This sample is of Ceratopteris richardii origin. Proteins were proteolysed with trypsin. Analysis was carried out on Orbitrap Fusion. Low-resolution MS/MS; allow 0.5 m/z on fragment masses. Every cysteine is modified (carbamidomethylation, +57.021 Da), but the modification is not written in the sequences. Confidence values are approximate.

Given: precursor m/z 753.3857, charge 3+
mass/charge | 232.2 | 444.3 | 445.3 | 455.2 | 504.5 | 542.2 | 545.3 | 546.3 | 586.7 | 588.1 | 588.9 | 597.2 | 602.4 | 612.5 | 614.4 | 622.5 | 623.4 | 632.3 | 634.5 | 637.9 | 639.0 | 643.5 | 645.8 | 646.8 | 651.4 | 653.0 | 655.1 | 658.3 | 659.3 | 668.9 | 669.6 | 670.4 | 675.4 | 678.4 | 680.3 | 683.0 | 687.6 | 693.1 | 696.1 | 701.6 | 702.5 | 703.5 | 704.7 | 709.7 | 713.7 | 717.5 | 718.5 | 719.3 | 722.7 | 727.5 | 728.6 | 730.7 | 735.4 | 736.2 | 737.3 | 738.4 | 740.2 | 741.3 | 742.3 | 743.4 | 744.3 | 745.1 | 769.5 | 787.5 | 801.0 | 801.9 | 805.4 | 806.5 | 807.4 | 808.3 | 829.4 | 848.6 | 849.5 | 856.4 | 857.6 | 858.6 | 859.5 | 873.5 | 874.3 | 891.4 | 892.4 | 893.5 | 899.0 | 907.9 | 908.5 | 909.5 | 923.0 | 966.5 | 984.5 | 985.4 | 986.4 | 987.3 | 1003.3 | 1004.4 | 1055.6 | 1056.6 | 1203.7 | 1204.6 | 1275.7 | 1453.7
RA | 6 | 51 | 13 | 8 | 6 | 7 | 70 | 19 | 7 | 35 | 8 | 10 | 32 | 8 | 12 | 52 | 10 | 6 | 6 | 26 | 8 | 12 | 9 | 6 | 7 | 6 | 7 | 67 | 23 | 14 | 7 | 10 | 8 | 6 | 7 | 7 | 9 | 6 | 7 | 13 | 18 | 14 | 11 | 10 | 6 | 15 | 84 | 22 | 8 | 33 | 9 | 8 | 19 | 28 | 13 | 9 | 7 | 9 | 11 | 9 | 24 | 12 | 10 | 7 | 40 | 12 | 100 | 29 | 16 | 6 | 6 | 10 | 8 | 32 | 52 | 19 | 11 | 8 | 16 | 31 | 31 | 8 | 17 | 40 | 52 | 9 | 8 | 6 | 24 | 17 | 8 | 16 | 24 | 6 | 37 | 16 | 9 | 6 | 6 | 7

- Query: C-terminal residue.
  Arginine (R)

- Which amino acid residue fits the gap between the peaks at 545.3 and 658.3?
  Observed difference: 113.0. Matching residue: leucine or isoleucine (L/I). Residue mass: 113.1.

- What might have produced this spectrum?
  #1 SVVQQSQVQAPDSVFITPDGR: 99%

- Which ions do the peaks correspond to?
  232.2 y2; 444.3 y4; 545.3 y5; 658.3 y6; 805.4 y7; 1203.7 y11; 602.4 y11^2; 637.9 y12^2; 923.0 y17^2; 987.3 y18^2; 542.2 b5; 856.4 b8; 984.5 b9; 1055.6 b10; 634.5 b12^2; 1453.7 b14; 727.5 b14^2; 801.0 b15^2; 857.6 b16^2; 907.9 b17^2; 787.5 y7-H2O; 966.5 b9-H2O; 668.9 b13-H2O^2; 718.5 b14-H2O^2; 848.6 b16-H2O^2; 899.0 b17-H2O^2; 445.3 y4+i; 546.3 y5+i; 659.3 y6+i; 806.5 y7+i; 985.4 b9+i; 1056.6 b10+i; 1204.6 y11+i

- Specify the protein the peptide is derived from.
  malate dehydrogenase (NADP(+)) (KP509_19G013200, A0A8T2SM15), residues 69 to 89.